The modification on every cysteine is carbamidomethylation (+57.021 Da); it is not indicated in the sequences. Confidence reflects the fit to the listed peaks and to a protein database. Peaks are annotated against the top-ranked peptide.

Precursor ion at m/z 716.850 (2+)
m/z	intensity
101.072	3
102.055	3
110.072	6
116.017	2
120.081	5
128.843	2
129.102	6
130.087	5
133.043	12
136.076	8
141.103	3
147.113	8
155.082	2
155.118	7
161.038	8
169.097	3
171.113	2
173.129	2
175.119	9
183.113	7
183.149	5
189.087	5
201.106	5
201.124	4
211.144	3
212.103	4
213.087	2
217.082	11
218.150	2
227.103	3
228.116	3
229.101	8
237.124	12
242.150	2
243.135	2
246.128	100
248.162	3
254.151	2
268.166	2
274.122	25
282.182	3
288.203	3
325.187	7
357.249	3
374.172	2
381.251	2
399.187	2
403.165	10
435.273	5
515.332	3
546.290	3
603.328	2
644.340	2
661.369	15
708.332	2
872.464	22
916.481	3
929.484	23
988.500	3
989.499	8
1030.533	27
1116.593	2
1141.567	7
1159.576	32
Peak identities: y1 +R (175.12); y2 +I (288.20); y3 +F (435.27); y5 +PE (661.37); y7 +PN (872.46); y8 +G (929.48); y9 +T (1030.53); y10 +E (1159.58); b2 +CI (274.12); b3 +E (403.17); y5-NH3 (644.34); y10-H2O (1141.57); a1 (133.04); a2 (246.13); precursor-NH3^2 (708.33); internal GP (155.08); internal PN (212.10); internal PE (227.10); internal IE (243.14); internal PEF (374.17); imm(E) (102.06); imm(F) (120.08)
Rank 1: CIETGPNPEFIR
ID confidence: 99%
Mods: only the fixed ones
Molecular formula: C62H97N17O20S
Theoretical neutral mass: 1431.6816 Da
Explained intensity: 63%
Measured neutral mass: 1431.685 Da
Stretches of unproven order: C1-I2, P6-N7, P8-E9

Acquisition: Digestion: trypsin. Precursor fragmentation: HCD.